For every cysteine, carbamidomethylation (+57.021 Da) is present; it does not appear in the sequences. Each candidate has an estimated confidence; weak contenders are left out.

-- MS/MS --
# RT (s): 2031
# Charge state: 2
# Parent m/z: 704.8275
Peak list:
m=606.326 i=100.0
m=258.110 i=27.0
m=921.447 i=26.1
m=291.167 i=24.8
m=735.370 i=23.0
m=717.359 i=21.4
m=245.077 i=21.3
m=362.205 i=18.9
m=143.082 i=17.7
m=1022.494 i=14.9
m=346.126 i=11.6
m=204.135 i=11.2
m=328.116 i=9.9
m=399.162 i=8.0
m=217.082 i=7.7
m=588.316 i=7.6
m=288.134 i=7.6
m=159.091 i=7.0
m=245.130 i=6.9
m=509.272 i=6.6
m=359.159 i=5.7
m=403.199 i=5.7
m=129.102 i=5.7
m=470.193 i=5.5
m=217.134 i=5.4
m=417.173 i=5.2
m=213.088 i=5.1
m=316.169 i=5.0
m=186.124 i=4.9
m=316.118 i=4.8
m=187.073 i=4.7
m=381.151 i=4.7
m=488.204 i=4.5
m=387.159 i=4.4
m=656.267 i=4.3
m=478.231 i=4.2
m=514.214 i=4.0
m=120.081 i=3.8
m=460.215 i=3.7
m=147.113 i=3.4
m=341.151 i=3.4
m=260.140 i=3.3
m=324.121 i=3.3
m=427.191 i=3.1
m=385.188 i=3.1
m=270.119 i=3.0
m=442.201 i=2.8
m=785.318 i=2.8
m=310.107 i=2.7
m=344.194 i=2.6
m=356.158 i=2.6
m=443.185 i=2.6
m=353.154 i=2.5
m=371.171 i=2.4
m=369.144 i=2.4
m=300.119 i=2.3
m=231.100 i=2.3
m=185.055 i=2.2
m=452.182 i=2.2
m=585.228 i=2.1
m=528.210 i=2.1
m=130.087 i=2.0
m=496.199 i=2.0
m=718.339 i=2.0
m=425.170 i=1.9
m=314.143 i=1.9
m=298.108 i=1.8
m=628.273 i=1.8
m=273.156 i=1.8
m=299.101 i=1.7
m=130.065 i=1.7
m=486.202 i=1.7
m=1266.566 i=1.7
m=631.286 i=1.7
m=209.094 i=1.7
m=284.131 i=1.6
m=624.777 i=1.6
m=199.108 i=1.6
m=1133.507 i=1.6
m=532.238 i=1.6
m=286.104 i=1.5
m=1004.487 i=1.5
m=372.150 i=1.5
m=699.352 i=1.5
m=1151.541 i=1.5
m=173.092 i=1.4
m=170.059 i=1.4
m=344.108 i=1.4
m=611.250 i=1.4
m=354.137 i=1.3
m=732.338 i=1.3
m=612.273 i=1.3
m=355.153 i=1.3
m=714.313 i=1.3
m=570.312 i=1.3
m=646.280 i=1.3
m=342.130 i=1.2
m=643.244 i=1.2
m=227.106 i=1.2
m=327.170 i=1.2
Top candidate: AADETWEPFASGK
Reliability: 99%
Alternative assignments: nothing close
Modifications: none
Chemical formula: C63H89N15O22
Theoretical neutral mass: 1407.6307 Da
Organism: Bos taurus
Observed mass: 1407.640 Da
Fragment assignments:
120.081	imm(F)
129.102	y1-H2O
130.087	y1-NH3
143.082	b2
147.113	y1
159.091	imm(W)
186.124	y2-H2O
187.073	int. AD
204.135	y2
213.088	int. ET-H2O
217.082	int. DE-CO
217.134	int. PF-CO
231.100	int. ET
245.077	int. DE
245.130	int. PF
258.110	b3
260.140	int. TW-CO
273.156	y3-H2O
288.134	int. TW
291.167	y3
316.118	int. ADE
316.169	int. PFA
328.116	int. DET-H2O
344.194	y4-H2O
346.126	int. DET
362.205	y4
369.144	b4-H2O
403.199	int. PFAS
470.193	b5-H2O
488.204	b5
509.272	y5
588.316	y6-H2O
606.326	y6
624.777	y11-H2O^2
656.267	b6-H2O
717.359	y7-H2O
718.339	y7-NH3
735.370	y7
785.318	b7-H2O
921.447	y8
1004.487	y9-H2O
1022.494	y9
1151.541	y10
1266.566	y11

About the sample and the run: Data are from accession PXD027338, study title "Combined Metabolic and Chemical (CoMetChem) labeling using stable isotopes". Sample: Mus musculus. The proteins underwent trypsin digestion. Fragmentation method: HCD.